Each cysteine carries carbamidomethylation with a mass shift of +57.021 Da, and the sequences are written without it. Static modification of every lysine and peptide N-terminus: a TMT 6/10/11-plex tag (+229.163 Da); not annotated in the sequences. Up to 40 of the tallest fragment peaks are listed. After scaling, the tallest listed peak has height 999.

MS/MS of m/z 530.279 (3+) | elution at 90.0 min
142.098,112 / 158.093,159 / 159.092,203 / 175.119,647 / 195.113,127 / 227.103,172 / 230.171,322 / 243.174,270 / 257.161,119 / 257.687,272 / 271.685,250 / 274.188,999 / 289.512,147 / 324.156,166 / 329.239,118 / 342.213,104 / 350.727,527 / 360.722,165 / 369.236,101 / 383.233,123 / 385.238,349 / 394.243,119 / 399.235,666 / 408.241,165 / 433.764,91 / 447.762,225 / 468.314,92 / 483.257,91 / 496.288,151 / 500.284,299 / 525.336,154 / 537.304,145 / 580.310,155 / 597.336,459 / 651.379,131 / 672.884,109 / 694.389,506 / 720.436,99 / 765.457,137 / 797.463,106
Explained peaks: 175.119 y1 +R; 274.188 y2 +V; 500.284 y4 +PE; 597.336 y5 +P; 694.389 y6 +P; 329.239 b1 +V; 243.174 b2^2 +R; 271.685 b3^2 +G; 158.093 y1-NH3; 257.161 y2-NH3; 483.257 y4-NH3; 580.310 y5-NH3; 468.314 b2-NH3; 525.336 b3-NH3; 797.463 b5-H3PO4; 399.235 b5-H3PO4^2; 447.762 b6-H3PO4^2; 496.288 b7-H3PO4^2; 195.113 internal PP; 227.103 internal PE; 324.156 internal PPE; 159.092 imm W; 230.171 cleaved tag
First choice: VRGWS(ph)PPPEVR
Est. probability: 99%
Lower-ranked matches: none
Modifications: phosphorylation on S5; Theoretical neutral mass: 1587.8126 Da; Bond coverage: 8 of 10; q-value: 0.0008; Precursor neutral mass: 1587.815 Da; Order not fixed by the main ion series: W4-S5, P8-E9

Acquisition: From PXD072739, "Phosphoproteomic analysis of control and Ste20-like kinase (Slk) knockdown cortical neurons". This one is from Mus musculus. Sample conditions: material: cultured cortical neurons; time: 14-15 days in vitro; medium: Basal Medium Eagle with B-27, FBS, glucose, L-glutamine; extract: phosphopeptide enrichment; mixed conditions: control vector (channels 126-128C) and Slk knockdown shRNA (channels 129N-131). Proteolytic enzyme: trypsin. Mass spectrometer Q Exactive, fragmentation HCD.